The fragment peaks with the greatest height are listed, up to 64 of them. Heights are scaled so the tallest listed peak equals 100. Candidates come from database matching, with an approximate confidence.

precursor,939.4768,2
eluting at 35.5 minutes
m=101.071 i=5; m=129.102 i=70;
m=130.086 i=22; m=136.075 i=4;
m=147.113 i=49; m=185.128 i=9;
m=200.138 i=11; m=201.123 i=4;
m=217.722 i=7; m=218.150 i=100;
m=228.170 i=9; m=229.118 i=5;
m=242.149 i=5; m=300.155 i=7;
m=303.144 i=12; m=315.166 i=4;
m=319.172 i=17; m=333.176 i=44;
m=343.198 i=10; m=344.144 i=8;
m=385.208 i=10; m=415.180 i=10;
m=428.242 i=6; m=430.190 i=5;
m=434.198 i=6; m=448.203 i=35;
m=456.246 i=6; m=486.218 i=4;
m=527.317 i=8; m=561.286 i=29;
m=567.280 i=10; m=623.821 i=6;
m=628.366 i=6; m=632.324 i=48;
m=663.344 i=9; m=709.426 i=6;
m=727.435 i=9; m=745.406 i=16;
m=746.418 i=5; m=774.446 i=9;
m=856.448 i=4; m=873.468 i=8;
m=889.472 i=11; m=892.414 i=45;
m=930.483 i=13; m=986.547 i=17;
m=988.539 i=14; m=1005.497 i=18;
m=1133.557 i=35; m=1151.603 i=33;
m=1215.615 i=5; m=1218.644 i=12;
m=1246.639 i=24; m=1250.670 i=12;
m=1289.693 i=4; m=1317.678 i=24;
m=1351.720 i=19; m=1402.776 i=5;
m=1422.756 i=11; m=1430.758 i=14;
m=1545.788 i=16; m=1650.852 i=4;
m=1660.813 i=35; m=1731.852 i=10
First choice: YRITENDIQIALDDAK
Estimated confidence: highly likely, 90%
Precursor error: -7.5 ppm; Intensity explained: 77%; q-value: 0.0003; Organism: Homo sapiens
Peak assignments: 147.113 [y1 +K] | 218.150 [y2 +A] | 333.176 [y3 +D] | 448.203 [y4 +D] | 561.286 [y5 +L] | 632.324 [y6 +A] | 745.406 [y7 +I] | 873.468 [y8 +Q] | 986.547 [y9 +I] | 1215.615 [y11 +ND] | 663.344 [b5] | 892.414 [b7 +ND] | 1005.497 [b8 +I] | 1133.557 [b9 +Q] | 567.280 [b9^2] | 1246.639 [b10 +I] | 623.821 [b10^2] | 1317.678 [b11 +A] | 1430.758 [b12 +L] | 1545.788 [b13 +D] | 1660.813 [b14 +D] | 1731.852 [b15 +A] | 129.102 [y1-H2O] | 130.086 [y1-NH3] | 200.138 [y2-H2O] | 201.123 [y2-NH3] | 315.166 [y3-H2O] | 430.190 [y4-H2O] | 303.144 [b2-NH3] | 1218.644 [a10] | 930.483 [p-H2O^2] | 185.128 [int. IA] | 229.118 [int. DI] | 242.149 [int. IQ] | 300.155 [int. ALD] | 344.144 [int. LDD] | 415.180 [int. ALDD] | 101.071 [imm. Q] | 136.075 [imm. Y]
Probable co-eluting peptide: VKDLATVYVDVLKDSGR [z=2] - 228.170 [b2] | 319.172 [y3] | 343.198 [b3] | 434.198 [y4] | 527.317 [b5] | 628.366 [b6] | 727.435 [b7] | 774.446 [y7] | 889.472 [y8] | 988.539 [y9] | 1151.603 [y10] | 1250.670 [y11] | 1351.720 [y12] | 1422.756 [y13]

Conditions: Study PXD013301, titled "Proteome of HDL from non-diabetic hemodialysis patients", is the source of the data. Taxonomy: Homo sapiens. Proteins were proteolysed with trypsin. Mass spectrometer: Q Exactive.